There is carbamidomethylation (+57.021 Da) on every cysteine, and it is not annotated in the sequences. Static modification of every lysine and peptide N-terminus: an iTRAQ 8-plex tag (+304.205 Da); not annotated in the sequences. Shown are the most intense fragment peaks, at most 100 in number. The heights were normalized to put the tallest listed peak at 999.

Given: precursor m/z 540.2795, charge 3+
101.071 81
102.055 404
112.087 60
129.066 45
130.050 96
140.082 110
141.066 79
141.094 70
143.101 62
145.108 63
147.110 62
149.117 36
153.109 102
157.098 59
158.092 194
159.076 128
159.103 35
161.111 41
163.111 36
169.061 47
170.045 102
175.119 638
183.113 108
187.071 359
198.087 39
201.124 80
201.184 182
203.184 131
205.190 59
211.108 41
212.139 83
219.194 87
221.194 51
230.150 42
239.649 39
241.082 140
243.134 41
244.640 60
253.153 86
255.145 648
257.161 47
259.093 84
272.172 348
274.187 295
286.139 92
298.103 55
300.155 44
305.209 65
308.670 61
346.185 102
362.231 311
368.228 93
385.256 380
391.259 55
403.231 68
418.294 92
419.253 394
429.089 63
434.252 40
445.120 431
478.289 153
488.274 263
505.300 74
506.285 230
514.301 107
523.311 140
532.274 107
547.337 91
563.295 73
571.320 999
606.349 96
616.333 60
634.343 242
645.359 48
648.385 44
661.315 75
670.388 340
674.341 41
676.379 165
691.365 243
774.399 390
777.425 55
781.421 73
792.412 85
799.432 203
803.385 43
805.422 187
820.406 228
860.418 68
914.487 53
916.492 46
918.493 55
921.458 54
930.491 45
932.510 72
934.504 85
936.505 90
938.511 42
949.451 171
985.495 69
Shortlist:
- GGSQGEEVGELPR: 99%
Mods: only the fixed ones | Formula: C60[13C]7H111N20[15N]O25 | Calculated monoisotopic mass: 1617.8265 Da | Mass error: -6.1 ppm | Matched intensity: 61% | Cleavages seen: 12 of 12 | Source protein: 2',3'-cyclic-nucleotide 3'-phosphodiesterase (Cnp, P13233) | Residues: 356-368 | Measured neutral mass: 1617.817 Da | Order not fixed by the main ion series: none
Annotation: 101.071: Q immonium, 102.055: E immonium, 112.087: R-NH3 immonium, 157.098: internal-VG, 158.092: y1-NH3, 159.076: internal-GE-CO, 169.061: internal-GE-H2O, 175.119: y1, 187.071: internal-GE, 241.082: internal-EE-H2O, 243.134: internal-EL, 255.145: y2-NH3, 259.093: internal-EE, 272.172: y2, 286.139: internal-EVG, 300.155: internal-GEL, 305.209: cleaved tag, 362.231: b1, 368.228: y3-NH3, 385.256: y3, 391.259: a2, 419.253: b2, 478.289: a3, 488.274: b3-H2O, 506.285: b3, 514.301: y4, 571.320: y5, 606.349: a4, 616.333: b4-H2O, 634.343: b4, 670.388: y6, 674.341: b5-NH3, 691.365: b5, 781.421: y7-H2O, 792.412: a6, 799.432: y7, 803.385: b6-NH3, 820.406: b6, 921.458: a7, 949.451: b7, 985.495: y9

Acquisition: Sample: Rattus rattus. The sample: material: INS-1E insulinoma cells; strain: INS-1E. The digesting enzyme was trypsin. Mass spectrometer: LTQ Orbitrap Velos. Fragmentation method: HCD.